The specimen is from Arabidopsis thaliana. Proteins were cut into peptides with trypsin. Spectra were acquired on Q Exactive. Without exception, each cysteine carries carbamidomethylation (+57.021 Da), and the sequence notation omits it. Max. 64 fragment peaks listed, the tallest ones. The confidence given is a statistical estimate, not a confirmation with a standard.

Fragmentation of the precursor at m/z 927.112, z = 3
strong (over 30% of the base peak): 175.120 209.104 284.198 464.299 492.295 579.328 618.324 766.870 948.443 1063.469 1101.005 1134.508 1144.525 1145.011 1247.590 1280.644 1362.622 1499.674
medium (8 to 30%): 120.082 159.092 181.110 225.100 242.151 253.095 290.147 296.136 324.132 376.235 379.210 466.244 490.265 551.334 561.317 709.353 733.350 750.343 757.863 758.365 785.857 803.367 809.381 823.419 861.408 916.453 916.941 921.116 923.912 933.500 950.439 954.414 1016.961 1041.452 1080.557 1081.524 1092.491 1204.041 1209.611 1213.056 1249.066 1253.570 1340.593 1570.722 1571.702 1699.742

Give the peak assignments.
175.120	y1 +R
290.147	y2 +D
490.265	y4 +SI
618.324	y6 +GA
733.350	y7 +D
861.408	y8 +Q
948.443	y9 +S
1063.469	y10 +D
1134.508	y11 +A
1247.590	y12 +L
1362.622	y13 +D
1499.674	y14 +H
750.343	y14(2+)
1570.722	y15 +A
785.857	y15(2+)
1699.742	y16 +E
923.912	y17(2+) +F
1016.961	y18(2+) +W
1101.005	y20(2+) +PA
1144.525	y21(2+) +S
1213.056	y22(2+) +H
284.198	b3 +IGI
492.295	b5 +AH
579.328	b6 +S
933.500	b9 +PAW
1080.557	b10 +F
1209.611	b11 +E
1280.644	b12 +A
709.353	b13(2+) +H
766.870	b14(2+) +D
823.419	b15(2+) +L
916.453	b17(2+) +AD
1092.491	y20-NH3(2+)
1204.041	y22-H2O(2+)
561.317	b6-H2O
757.863	b14-H2O(2+)
464.299	a5
551.334	a6
921.116	parent-H2O(3+)
181.110	internal AH-CO
209.104	internal AH
225.100	internal HS
242.151	internal GIA
253.095	internal HD
296.136	internal AHS
324.132	internal AHD
379.210	internal GIAH
120.082	immonium F
159.092	immonium W
758.365	b14-H2O(2+) 13C

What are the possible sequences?
1. IGIAHSPAWFEAHDLADSQDGASIDR	99%

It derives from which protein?
Beta-glucosidase 23 (BGLU23, Q9SR37), residues 268 to 293 (other genes whose proteins hold it: 2).